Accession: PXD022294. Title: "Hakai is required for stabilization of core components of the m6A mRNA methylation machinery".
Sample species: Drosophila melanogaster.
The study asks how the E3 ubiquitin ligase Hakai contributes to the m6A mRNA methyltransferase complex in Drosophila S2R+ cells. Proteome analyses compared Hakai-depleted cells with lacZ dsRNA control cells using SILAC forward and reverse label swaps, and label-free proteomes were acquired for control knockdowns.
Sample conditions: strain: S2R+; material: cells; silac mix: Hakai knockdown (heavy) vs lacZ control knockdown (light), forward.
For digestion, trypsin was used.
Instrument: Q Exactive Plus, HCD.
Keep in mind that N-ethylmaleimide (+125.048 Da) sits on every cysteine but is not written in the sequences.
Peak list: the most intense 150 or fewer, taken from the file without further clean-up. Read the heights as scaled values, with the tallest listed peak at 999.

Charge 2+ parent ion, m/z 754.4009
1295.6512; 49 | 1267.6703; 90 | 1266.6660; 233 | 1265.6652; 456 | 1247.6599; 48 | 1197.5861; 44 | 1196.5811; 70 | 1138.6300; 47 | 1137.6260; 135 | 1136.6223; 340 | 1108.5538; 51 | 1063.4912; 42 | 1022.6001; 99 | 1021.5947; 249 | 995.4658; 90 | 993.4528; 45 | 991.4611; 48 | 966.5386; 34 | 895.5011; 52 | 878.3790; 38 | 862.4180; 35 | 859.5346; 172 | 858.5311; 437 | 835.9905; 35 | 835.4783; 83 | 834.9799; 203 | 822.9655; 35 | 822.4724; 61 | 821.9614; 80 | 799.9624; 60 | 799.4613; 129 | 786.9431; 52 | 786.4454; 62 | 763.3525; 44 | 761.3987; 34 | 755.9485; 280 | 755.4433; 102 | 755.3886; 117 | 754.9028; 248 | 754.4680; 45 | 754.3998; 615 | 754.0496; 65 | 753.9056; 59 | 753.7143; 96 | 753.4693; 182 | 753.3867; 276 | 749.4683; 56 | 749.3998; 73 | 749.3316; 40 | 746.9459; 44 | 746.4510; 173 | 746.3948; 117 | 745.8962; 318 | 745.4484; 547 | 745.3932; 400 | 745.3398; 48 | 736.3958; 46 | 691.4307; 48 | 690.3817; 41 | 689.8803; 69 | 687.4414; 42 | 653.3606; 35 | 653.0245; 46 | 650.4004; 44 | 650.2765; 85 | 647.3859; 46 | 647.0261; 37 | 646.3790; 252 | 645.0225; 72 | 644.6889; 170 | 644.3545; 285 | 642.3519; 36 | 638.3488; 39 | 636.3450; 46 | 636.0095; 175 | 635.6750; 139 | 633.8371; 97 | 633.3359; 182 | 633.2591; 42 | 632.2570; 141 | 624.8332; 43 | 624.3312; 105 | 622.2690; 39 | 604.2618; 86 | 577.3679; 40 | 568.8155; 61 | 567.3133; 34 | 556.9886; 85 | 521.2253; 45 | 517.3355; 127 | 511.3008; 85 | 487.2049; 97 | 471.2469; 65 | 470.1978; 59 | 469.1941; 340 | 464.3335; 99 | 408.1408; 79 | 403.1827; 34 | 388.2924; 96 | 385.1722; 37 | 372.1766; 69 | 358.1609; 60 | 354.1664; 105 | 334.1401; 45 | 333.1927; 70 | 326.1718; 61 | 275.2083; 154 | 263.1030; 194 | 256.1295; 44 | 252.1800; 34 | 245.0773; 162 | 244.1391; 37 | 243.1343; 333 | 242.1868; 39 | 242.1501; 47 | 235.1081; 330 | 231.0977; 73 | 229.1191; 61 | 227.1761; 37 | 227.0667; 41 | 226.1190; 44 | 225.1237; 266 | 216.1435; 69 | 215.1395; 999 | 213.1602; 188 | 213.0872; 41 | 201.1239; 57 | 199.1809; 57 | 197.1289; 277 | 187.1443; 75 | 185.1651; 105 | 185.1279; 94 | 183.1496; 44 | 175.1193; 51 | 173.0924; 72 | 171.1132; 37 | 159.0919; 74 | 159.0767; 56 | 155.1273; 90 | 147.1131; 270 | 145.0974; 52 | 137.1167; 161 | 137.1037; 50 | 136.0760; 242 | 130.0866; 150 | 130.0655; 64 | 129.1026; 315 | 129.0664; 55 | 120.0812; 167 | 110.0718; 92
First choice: EIEDYIVEEIKK
Certainty: very strong, 99%
PTMs: none; Calculated monoisotopic mass: 1506.7817 Da; Error: +3.6 ppm; Bonds covered: 11 of 11; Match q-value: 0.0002
Fragment assignments: a2 = 215.1395; precursor(2+) = 754.3998; y6 = 745.4484; y10 = 1265.6652; y7 = 858.5311; precursor-H2O(2+) = 745.3932; y9 = 1136.6223; b4-H2O = 469.1941; b2 = 243.1343; precursor-H2O(2+) isotope = 745.8962; y1-H2O = 129.1026; y1 = 147.1131; b2-H2O = 225.1237; y5 = 646.3790; y8 = 1021.5947; precursor(2+) isotope = 754.9028; immonium Y = 136.0760; y10 isotope = 1266.6660; int. IV = 213.1602; y10(2+) = 633.3359; y6 isotope = 746.4510; y7 isotope = 859.5346; int. ED = 245.0773; y2 = 275.2083; y1-NH3 = 130.0866; b5-H2O = 632.2570; y9 isotope = 1137.6260; y4 = 517.3355; precursor-H2O(2+) 2nd isotope = 746.3948; y10-H2O(2+) = 624.3312; int. IV-CO = 185.1651; b3-H2O = 354.1664; y8 isotope = 1022.6001; b4 = 487.2049; y10(2+) isotope = 633.8371; y3 = 388.2924; y10 2nd isotope = 1267.6703; y8(2+) = 511.3008; int. EDY = 408.1408; b3 = 372.1766; y11(2+) = 689.8803; a2 isotope = 216.1435; int. IVEE = 471.2469; int. VE = 229.1191; y9(2+) = 568.8155; int. IED = 358.1609; b4-H2O isotope = 470.1978; int. VE-CO = 201.1239; b8 = 991.4611; y10-H2O = 1247.6599; b6-H2O = 745.3398; y9 2nd isotope = 1138.6300; y5 isotope = 647.3859; int. IEDY = 521.2253; b6 = 763.3525; y10-H2O(2+) isotope = 624.8332; b5-H2O isotope = 633.2591; int. ED-H2O = 227.0667; y11(2+) isotope = 690.3817; int. IK = 242.1868; b2 isotope = 244.1391; b7 = 862.4180